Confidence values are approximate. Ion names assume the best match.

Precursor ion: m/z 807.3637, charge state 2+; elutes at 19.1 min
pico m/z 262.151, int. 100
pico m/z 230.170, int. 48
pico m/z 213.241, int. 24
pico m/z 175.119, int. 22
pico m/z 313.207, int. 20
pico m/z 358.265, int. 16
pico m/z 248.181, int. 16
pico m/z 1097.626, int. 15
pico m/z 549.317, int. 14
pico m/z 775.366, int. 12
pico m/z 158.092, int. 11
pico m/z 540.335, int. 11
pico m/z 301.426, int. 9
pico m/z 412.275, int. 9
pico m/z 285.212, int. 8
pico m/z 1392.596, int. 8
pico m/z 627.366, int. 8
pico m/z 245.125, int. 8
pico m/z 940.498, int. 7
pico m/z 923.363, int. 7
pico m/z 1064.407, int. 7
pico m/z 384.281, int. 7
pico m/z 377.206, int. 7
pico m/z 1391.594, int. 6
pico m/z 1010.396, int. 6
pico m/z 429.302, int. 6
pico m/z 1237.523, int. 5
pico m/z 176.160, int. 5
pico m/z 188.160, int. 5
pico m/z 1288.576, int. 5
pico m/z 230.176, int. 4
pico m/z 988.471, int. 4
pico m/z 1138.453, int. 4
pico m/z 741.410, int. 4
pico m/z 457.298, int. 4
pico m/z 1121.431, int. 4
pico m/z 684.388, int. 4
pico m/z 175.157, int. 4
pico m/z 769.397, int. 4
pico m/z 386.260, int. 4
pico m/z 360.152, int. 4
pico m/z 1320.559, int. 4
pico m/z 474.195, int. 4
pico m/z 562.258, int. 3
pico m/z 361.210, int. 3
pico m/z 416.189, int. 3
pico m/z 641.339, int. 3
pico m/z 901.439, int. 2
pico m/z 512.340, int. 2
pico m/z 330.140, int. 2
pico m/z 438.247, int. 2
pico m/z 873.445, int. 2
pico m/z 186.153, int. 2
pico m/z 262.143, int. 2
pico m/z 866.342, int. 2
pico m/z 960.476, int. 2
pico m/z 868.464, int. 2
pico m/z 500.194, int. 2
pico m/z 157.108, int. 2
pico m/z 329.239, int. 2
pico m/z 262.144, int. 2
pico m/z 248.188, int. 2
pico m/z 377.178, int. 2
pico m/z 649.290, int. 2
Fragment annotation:
175.12,y(1)
262.15,y(2)
377.18,y(3)
562.26,y(5)
649.29,y(6)
866.34,y(8)
923.36,y(9)
1010.40,y(10)
1138.45,y(11)
1237.52,y(12)
377.21,b(1)
157.11,y(1)-H2O
158.09,y(1)-NH3
245.13,y(2)-NH3
360.15,y(3)-NH3
474.20,y(4)-NH3
1121.43,y(11)-NH3
412.28,b(2)-CH4SO
540.34,b(3)-CH4SO
627.37,b(4)-CH4SO
684.39,b(5)-CH4SO
741.41,b(6)-CH4SO
901.44,b(7)-CH4SO
988.47,b(8)-CH4SO
1288.58,b(11)-CH4SO
775.37,p-CH4SO++
330.14,QSGG internal
230.17,whole tag
Call: [TMT6plex]-M[Oxidation]VQSGGC[Carbamidomethyl]SANDSR
Probability correct: 99%
Could also be: none
Modifications: a TMT 6/10/11-plex tag on the N-terminus, oxidation on M1 and carbamidomethylation on C7; Formula: C58[13C]4H105N20[15N]O25S2; Matched intensity: 57%; Bond coverage: 10 of 12; From protein: Calcium-dependent secretion activator 1 (Cadps, Q80TJ1); Position in protein: 194-206; Organism: Mus musculus; Measured neutral mass: 1612.713 Da

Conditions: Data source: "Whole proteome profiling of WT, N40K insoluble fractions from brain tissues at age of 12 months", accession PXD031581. The sample derives from Mus musculus. Sample conditions: run type: fraction series; material: hippocampus; time: 12 months of age; extract: RIPA-insoluble fraction (8 M urea, 2% SDS); tmt mix: wild type and N40K transgenic; fraction: 36. enzyme=trypsin. Measured on Q Exactive HF (HCD).